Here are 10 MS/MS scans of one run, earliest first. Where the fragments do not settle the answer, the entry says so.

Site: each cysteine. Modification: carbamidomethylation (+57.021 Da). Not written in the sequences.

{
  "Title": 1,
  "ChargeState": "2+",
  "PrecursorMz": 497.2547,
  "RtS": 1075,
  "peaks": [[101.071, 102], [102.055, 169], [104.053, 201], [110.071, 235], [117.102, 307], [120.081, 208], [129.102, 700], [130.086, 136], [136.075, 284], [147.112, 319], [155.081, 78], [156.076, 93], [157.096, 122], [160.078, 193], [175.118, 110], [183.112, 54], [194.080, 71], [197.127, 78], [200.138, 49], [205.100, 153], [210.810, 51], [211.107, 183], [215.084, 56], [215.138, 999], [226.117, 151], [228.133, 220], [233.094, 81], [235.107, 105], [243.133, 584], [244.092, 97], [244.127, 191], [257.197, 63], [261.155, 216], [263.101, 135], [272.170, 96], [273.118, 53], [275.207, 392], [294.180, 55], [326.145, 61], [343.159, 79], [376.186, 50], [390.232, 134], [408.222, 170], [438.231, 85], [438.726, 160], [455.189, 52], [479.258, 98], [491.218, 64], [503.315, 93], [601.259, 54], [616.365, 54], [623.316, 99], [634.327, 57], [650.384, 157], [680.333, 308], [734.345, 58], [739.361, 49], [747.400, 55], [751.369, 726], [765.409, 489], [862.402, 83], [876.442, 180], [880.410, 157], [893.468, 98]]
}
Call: LEAGGSAFNK
Est. probability: 99%
Calculated monoisotopic mass: 992.4927 Da | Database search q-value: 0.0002 | Protein match: 2-iminobutanoate/2-iminopropanoate deaminase-like isoform X2 (LOC116288938, A0A6P8HGF7) | Cleavage: one end was not made by the enzyme
Identified fragments: 102.055 imm(E), 120.081 imm(F), 129.102 y1-H2O, 130.086 y1-NH3, 147.112 y1, 215.138 a2, 243.133 b2, 244.127 y2-NH3, 261.155 y2, 273.118 AGGS internal, 376.186 y8^2, 408.222 y3, 479.258 y4, 623.316 y6, 680.333 y7, 734.345 y8-NH3, 751.369 y8, 862.402 y9-H2O, 880.410 y9

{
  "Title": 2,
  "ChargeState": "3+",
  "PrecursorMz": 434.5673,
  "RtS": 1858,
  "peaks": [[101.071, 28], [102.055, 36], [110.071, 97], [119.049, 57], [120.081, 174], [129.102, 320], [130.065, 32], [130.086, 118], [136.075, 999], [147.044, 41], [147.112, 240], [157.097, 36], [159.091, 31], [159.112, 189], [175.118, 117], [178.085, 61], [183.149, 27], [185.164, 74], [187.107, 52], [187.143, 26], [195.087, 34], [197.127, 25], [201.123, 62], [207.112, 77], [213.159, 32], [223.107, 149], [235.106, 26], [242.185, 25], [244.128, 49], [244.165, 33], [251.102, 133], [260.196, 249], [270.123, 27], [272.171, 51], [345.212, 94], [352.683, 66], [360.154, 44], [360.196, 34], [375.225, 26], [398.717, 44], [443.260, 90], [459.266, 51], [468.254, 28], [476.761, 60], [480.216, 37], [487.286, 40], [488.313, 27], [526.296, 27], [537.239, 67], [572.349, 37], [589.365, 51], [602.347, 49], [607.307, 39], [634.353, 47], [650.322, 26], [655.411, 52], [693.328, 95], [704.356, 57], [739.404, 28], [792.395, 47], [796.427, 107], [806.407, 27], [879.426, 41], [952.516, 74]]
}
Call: YSVGVGHNIDLK
Est. probability: 99%
Calculated monoisotopic mass: 1300.6776 Da | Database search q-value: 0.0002 | Protein match: Collagen alpha-4(VI) chain-like isoform X1 (LOC116298306, A0A6P8I1Z3) | Cleavage: one end was not made by the enzyme
Identified fragments: 110.071 imm(H), 129.102 y1-H2O, 130.086 y1-NH3, 136.075 imm(Y), 147.112 y1, 157.097 VG internal, 159.112 SV-CO internal, 187.107 SV internal, 195.087 GH internal, 223.107 a2, 242.185 y2-H2O, 244.128 SVG internal, 251.102 b2, 260.196 y2, 375.225 y3, 398.717 y7^2, 468.254 y9-NH3^2, 476.761 y9^2, 480.216 HNID internal, 526.296 y10^2, 602.347 y5, 739.404 y6, 796.427 y7, 952.516 y9

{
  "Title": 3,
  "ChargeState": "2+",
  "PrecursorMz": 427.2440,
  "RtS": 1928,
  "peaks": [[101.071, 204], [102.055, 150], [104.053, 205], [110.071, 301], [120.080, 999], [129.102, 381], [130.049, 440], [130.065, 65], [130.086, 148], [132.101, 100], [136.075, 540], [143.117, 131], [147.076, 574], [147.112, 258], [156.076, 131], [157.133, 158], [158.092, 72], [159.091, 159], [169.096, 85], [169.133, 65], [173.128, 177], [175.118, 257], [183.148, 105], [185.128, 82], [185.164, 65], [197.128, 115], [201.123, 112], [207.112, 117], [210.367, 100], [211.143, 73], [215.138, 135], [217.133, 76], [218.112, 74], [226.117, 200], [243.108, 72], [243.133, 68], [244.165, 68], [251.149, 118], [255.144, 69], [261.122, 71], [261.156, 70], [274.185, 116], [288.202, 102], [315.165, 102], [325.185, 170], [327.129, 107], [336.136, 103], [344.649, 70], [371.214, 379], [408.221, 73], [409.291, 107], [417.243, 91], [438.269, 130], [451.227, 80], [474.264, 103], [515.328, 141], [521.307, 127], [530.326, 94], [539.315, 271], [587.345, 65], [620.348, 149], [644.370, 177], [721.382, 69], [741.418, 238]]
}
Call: LPQVTPAQ
Est. probability: 98%
Calculated monoisotopic mass: 852.4705 Da | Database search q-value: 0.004 | Protein match: Radial spoke head protein 4 homolog A-like (LOC116302714, A0A6P8IN16) | Cleavage: one end was not made by the enzyme
Identified fragments: 101.071 imm(Q), 130.049 y1-NH3, 147.076 y1, 183.148 a2, 211.143 b2, 218.112 y2, 315.165 y3, 438.269 b4, 521.307 b5-H2O, 539.315 b5

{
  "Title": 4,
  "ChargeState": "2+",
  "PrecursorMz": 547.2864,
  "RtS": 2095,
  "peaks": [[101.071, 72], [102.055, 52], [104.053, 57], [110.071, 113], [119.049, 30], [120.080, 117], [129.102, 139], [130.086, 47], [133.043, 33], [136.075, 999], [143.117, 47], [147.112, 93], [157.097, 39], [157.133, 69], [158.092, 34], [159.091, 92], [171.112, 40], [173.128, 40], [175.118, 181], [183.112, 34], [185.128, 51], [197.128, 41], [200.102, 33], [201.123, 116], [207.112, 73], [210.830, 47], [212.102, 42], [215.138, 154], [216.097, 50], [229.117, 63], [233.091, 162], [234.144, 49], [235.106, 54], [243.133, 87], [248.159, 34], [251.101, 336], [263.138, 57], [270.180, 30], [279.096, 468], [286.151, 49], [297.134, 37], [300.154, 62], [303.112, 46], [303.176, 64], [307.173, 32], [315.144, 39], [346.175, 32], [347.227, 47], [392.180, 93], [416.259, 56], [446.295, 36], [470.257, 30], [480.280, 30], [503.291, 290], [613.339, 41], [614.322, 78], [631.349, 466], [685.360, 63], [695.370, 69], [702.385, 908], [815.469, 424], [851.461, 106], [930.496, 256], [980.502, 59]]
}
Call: YDIAQSLQR
Est. probability: 99%
Calculated monoisotopic mass: 1092.5564 Da | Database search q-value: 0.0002 | Protein match: Metalloendopeptidase (LOC116298933, A0A6P8I607) | Cleavage: one end was not made by the enzyme
Identified fragments: 101.071 imm(Q), 136.075 imm(Y), 157.133 IA-CO internal, 158.092 y1-NH3, 173.128 SL-CO internal, 175.118 y1, 183.112 SL-H2O internal, 185.128 IA internal, 200.102 AQ internal, 201.123 SL internal, 216.097 QS internal, 229.117 DI internal, 251.101 a2, 279.096 b2, 286.151 y2-NH3, 300.154 DIA internal, 303.176 y2, 307.173 y5-H2O^2, 392.180 b3, 416.259 y3, 503.291 y4, 613.339 y5-H2O, 614.322 y5-NH3, 631.349 y5, 685.360 y6-NH3, 702.385 y6, 815.469 y7, 930.496 y8

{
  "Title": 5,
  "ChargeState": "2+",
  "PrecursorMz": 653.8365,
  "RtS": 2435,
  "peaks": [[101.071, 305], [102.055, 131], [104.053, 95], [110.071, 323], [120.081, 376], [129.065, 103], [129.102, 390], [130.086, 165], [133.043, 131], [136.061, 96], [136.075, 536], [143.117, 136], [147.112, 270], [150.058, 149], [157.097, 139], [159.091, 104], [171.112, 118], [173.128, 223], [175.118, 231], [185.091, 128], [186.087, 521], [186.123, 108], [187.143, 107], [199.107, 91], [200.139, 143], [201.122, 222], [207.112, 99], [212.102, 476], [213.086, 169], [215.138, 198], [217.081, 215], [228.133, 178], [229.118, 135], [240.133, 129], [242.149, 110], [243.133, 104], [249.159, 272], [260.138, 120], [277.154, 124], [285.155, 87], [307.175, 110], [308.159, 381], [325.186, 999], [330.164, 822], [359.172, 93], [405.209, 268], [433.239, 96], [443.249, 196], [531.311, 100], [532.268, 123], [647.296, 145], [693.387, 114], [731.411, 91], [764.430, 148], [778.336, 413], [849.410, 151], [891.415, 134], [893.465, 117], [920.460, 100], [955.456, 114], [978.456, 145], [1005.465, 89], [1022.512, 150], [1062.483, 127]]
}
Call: ANVEEAFINTAK
Est. probability: 99%
Calculated monoisotopic mass: 1305.6565 Da | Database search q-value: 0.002 | Protein match: Ras-related protein Rab-2 (LOC116298756, A0A6P8ID22) | Cleavage: one end was not made by the enzyme
Identified fragments: 102.055 imm(E), 120.081 imm(F), 129.102 y1-H2O, 130.086 y1-NH3, 147.112 y1, 186.087 b2, 200.139 y2-H2O, 201.122 y2-NH3, 285.155 b3, 433.239 y4, 693.387 y6, 764.430 y7, 893.465 y8, 1022.512 y9

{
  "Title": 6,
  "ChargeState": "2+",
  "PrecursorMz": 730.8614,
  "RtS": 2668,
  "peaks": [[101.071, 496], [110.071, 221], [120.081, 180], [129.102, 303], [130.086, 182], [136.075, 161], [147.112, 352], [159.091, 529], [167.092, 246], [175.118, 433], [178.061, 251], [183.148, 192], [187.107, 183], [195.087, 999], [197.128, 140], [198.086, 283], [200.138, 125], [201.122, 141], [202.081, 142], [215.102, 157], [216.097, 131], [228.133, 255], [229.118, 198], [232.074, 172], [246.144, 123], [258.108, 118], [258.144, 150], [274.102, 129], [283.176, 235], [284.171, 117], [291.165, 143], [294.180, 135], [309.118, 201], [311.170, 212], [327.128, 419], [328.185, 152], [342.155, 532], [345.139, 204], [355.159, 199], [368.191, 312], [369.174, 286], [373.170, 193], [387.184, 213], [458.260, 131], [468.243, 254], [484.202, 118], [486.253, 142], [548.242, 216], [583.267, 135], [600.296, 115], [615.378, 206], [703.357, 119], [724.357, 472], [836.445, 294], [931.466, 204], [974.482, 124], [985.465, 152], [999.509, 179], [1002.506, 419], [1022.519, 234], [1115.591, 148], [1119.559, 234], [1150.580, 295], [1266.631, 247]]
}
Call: GHFLEEVTSWQK
Est. probability: 45%
Identified fragments: 101.071 imm(Q), 110.071 imm(H), 120.081 imm(F), 129.102 y1-H2O, 130.086 y1-NH3, 147.112 y1, 159.091 imm(W), 167.092 a2, 195.087 b2, 258.144 y2-NH3, 342.155 b3, 1119.559 y9, 1266.631 y10

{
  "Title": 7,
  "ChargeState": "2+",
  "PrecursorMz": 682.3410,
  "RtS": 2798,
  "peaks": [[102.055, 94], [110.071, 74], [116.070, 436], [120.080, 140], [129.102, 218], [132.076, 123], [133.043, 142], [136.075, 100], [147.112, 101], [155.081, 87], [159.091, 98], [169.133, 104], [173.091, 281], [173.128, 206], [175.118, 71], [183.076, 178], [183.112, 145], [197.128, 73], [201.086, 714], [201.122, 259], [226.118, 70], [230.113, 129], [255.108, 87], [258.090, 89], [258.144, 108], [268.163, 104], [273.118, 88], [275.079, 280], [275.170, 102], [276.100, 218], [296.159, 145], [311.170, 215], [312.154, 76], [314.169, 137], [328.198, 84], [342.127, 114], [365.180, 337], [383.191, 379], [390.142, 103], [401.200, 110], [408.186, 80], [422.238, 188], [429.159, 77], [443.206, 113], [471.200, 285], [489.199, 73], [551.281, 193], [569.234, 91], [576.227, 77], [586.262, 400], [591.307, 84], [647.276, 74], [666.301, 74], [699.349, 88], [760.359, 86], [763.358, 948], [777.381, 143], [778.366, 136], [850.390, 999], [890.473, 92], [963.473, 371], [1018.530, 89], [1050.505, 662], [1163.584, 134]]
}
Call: EALSLSPDEFQK
Est. probability: 99%
Calculated monoisotopic mass: 1362.6667 Da | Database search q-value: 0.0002 | Protein match: Thiosulfate:glutathione sulfurtransferase-like (LOC116286266, A0A6P8H782) | Cleavage: one end was not made by the enzyme
Identified fragments: 102.055 a1, 120.080 imm(F), 129.102 y1-H2O, 147.112 y1, 173.091 a2, 173.128 LS-CO internal, 183.076 b2-H2O, 183.112 LS-H2O internal, 201.086 b2, 201.122 LS internal, 258.144 y2-NH3, 275.170 y2, 296.159 b3-H2O, 314.169 b3, 342.127 PDE internal, 383.191 b4-H2O, 401.200 b4, 422.238 y3, 429.159 SPDE internal, 489.199 PDEF internal, 551.281 y4, 666.301 y5, 763.358 y6, 850.390 y7, 963.473 y8, 1050.505 y9, 1163.584 y10

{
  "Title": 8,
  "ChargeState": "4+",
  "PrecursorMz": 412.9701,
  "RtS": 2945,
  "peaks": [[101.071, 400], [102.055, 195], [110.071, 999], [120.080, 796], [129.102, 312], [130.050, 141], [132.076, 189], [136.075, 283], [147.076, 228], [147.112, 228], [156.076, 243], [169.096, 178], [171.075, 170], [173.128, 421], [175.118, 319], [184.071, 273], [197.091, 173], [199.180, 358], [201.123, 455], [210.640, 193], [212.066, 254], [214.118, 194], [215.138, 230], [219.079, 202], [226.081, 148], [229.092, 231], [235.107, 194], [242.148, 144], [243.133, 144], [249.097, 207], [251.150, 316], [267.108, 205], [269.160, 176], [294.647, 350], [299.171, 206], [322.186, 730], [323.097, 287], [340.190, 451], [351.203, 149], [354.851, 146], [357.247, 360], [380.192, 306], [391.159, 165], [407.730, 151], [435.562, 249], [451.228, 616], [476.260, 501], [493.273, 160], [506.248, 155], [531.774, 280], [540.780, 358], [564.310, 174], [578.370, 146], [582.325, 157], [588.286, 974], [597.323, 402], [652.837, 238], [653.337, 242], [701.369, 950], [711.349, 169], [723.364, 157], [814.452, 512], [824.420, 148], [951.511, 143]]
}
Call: VNNQLEHLLHEFR
Est. probability: 99%
Calculated monoisotopic mass: 1647.8481 Da | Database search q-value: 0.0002 | Protein match: Intraflagellar transport protein 57 homolog (LOC116303133, A0A6P8IPT5) | Cleavage: one end was not made by the enzyme
Identified fragments: 101.071 imm(Q), 102.055 imm(E), 110.071 imm(H), 120.080 imm(F), 175.118 y1, 197.091 b2-NH3, 214.118 b2, 215.138 LE-CO internal, 229.092 NN internal, 242.148 QL internal, 243.133 LE internal, 249.097 EH-H2O internal, 251.150 HL internal, 267.108 EH internal, 294.647 y4^2, 322.186 y2, 380.192 LEH internal, 407.730 y6^2, 451.228 y3, 476.260 y7^2, 493.273 LEHL internal, 531.774 y8-H2O^2, 540.780 y8^2, 588.286 y4, 597.323 y9^2, 652.837 y10-NH3^2, 653.337 y10-NH3^2 M+1, 701.369 y5, 814.452 y6, 951.511 y7

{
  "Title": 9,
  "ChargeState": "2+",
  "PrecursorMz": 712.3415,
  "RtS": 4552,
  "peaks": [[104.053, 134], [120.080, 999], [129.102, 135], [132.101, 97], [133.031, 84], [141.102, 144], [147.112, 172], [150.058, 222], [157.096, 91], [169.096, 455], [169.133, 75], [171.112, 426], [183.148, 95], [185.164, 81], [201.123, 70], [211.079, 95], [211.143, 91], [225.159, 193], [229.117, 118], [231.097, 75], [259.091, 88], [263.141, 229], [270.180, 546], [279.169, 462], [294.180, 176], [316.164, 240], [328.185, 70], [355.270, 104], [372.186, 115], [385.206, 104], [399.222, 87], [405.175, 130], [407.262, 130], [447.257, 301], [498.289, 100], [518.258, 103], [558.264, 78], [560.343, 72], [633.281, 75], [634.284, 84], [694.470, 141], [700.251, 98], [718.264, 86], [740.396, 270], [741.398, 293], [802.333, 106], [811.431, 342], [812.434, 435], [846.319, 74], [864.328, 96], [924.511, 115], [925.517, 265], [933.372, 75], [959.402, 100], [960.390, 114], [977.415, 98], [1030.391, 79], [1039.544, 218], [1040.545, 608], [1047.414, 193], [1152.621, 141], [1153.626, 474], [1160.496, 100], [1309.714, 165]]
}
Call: EEFDNTQLPAFL
Est. probability: 85%
Calculated monoisotopic mass: 1422.6667 Da | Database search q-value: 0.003 | Protein match: Uncharacterized protein LOC116290139 (LOC116290139, A0A6P8H980) | Cleavage: one end was not made by the enzyme
Identified fragments: 120.080 imm(F), 132.101 y1, 231.097 a2, 259.091 b2, 279.169 y2, 316.164 PAF internal, 447.257 y4, 560.343 y5, 718.264 b6-H2O, 846.319 b7-H2O, 864.328 b7, 959.402 b8-H2O, 960.390 b8-NH3, 977.415 b8

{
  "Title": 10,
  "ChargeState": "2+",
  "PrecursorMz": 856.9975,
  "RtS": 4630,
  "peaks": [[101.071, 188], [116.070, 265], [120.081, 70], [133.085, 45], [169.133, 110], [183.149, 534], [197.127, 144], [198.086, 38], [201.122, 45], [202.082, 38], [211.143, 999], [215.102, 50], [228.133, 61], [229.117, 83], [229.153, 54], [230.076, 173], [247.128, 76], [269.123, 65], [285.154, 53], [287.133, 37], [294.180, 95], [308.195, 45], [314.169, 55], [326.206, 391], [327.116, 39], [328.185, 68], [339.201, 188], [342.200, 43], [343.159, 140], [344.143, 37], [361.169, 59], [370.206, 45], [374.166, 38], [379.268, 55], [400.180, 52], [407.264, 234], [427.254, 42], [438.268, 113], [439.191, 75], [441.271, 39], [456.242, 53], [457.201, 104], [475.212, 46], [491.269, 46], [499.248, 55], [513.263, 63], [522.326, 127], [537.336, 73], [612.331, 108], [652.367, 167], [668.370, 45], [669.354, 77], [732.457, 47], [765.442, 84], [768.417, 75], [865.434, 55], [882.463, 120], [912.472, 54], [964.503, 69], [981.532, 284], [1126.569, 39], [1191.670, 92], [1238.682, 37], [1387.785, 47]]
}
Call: VDVGQIGVNVPIPVPLP
Est. probability: 99%
Calculated monoisotopic mass: 1711.9873 Da | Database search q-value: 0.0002 | Protein match: methylmalonate-semialdehyde dehydrogenase (CoA acylating) (LOC116297478, A0A6P8IA40) | Cleavage: one end was not made by the enzyme
Identified fragments: 101.071 imm(Q), 116.070 y1, 211.143 y2-H2O, 215.102 b2, 229.153 y2, 285.154 VGQ internal, 294.180 PVP internal, 308.195 y3-H2O, 314.169 b3, 326.206 y3, 370.206 GVNV internal, 400.180 DVGQ internal, 407.264 y4-H2O, 499.248 b5, 522.326 y5, 612.331 b6, 669.354 b7, 732.457 y7, 768.417 b8, 865.434 b9-NH3, 882.463 b9, 964.503 b10-NH3, 981.532 b10, 1191.670 b12, 1387.785 b14

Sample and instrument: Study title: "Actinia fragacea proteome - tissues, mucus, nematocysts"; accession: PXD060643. The analysed material came from Actinia fragacea. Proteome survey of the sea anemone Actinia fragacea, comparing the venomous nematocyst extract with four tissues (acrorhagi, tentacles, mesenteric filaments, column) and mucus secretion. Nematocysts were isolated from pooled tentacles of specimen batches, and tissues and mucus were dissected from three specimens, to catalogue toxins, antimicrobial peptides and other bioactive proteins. Sample details: extract: SDT buffer protein extract, trypsin digest. The protein sample was treated with trypsin for digestion. Mass spectrometer: Q Exactive HF.